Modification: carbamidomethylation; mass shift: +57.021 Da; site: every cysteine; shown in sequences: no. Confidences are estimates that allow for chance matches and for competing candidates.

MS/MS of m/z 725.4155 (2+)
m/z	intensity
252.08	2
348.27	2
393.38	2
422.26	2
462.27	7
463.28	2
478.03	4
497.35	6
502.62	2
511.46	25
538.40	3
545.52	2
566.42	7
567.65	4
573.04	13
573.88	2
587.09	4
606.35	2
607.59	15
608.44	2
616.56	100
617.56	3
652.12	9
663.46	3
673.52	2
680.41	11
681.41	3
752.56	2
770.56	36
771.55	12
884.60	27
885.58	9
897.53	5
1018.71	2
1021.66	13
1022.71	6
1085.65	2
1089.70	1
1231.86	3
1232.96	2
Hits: {"FAPLHNPGALATIK": "99%"}
Calculated mass: 1448.8140 Da | Precursor error: +1.7 ppm | Share of listed intensity explained: 82% | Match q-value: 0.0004 | Observed mass: 1448.816 Da | Order not fixed by the main ion series: P3-L4, G8-A9, T12-K14
Identified fragments:
252.08	2	?
348.27	2	?
393.38	2	?
422.26	2	?
462.27	7	?
463.28	2	?
478.03	4	?
497.35	6	?
502.62	2	?
511.46	25	y10 2+
538.40	3	a5
545.52	2	y5
566.42	7	b5
567.65	4	?
573.04	13	?
573.88	2	?
587.09	4	?
606.35	2	?
607.59	15	y12-H2O 2+
608.44	2	?
616.56	100	y6 or y12 2+
617.56	3	?
652.12	9	y13 2+
663.46	3	b6-NH3
673.52	2	y7
680.41	11	b6
681.41	3	b6 isotope
752.56	2	y8-H2O
770.56	36	y8
771.55	12	y8 isotope
884.60	27	y9
885.58	9	y9 isotope
897.53	5	?
1018.71	2	b10
1021.66	13	y10
1022.71	6	y10 isotope
1085.65	2	?
1089.70	1	b11
1231.86	3	y12
1232.96	2	y12 isotope

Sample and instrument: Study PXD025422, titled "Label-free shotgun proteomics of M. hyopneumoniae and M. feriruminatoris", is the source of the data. Organisms in this study: Mesomycoplasma hyopneumoniae 232 and Mycoplasma feriruminatoris. Experimental condition: strain: 232; material: cells; medium: Hayflick medium without glucose with 0.5% sodium pyruvate; time: 48 h growth. Digestion of the proteins employed trypsin. Precursors were fragmented using CID; instrument: LTQ Orbitrap Velos. Fragment masses are of low resolution, good to about 0.5 m/z.